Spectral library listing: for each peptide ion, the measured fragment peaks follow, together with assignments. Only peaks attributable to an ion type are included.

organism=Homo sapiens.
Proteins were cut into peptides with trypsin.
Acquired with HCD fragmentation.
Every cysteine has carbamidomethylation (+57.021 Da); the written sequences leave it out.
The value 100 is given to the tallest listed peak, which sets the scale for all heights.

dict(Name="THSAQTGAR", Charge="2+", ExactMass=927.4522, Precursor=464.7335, ms2=[
    (110.072,33.0,"imm(H)"),
    (112.088,19.6,"imm(R-17)"),
    (158.093,9.6,"y1-17"),
    (175.119,26.3,"y1"),
    (211.120,16.2,"a2"),
    (239.115,100.0,"b2"),
    (405.204,22.9,"y8-18^2"),
    (414.211,41.4,"y8^2"),
    (455.728,18.2,"precursor-18^2"),
    (532.285,7.9,"y5"),
    (603.327,20.3,"y6"),
    (672.348,9.6,"y7-18"),
    (690.354,98.1,"y7")
])
Estimated confidence: 99%

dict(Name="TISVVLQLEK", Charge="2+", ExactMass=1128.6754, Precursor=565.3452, ms2=[
    (84.045,11.0,"imm(E-18)"),
    (84.082,12.8,"imm(K-17)"),
    (86.097,100.0,"imm(L/I)"),
    (101.072,12.1,"imm(Q)"),
    (102.056,9.6,"imm(E)"),
    (129.103,9.6,"y1-18"),
    (130.087,5.0,"y1-17"),
    (147.113,6.9,"y1"),
    (187.145,57.5,"a2"),
    (215.140,21.6,"b2"),
    (284.162,3.5,"b3-18"),
    (286.178,4.1,"int. SVV"),
    (517.303,3.2,"y4"),
    (630.386,5.0,"y5"),
    (729.454,5.6,"y6"),
    (915.550,14.1,"y8")
])
Estimated confidence: 99%